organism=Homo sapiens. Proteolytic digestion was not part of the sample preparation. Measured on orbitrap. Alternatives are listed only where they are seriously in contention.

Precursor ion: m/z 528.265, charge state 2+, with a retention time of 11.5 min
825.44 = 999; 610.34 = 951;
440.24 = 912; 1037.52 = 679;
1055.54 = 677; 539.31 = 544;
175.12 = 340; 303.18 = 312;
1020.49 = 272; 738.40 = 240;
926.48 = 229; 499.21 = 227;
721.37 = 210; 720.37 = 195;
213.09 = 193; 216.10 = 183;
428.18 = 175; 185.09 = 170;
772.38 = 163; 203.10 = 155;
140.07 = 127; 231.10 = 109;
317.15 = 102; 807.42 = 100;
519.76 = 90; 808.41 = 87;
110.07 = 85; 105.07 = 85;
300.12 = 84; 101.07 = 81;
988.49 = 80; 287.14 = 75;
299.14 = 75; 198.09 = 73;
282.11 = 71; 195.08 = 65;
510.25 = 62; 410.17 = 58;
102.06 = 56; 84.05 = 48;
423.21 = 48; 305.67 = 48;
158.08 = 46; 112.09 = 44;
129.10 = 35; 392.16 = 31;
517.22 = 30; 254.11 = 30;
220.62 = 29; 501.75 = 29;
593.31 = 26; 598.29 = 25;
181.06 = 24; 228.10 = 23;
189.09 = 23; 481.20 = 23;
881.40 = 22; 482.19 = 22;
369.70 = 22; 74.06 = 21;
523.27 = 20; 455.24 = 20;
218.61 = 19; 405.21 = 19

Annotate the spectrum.
175.12  y1
303.18  y2
440.24  y3
539.31  y4
610.34  y5
305.67  y5²⁺
738.40  y6
369.70  y6²⁺
825.44  y7
926.48  y8
231.10  b2
517.22  b5
881.40  b8
423.21  y3-NH3
593.31  y5-NH3
721.37  y6-NH3
807.42  y7-H2O
808.41  y7-NH3
213.09  b2-H2O
300.12  b3-H2O
428.18  b4-H2O
499.21  b5-H2O
598.29  b6-H2O
102.06  a1
203.10  a2
189.09  int TS
198.09  int SQ-H2O
216.10  int SQ
287.14  int SQA
299.14  int TSQ-H2O
317.15  int TSQ
74.06  immonium T
84.05  immonium E-H2O
101.07  immonium Q
110.07  immonium H
112.09  immonium R-NH3

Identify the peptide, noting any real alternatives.
ETSQAVHQR
Probability: 99%
Alternatives: -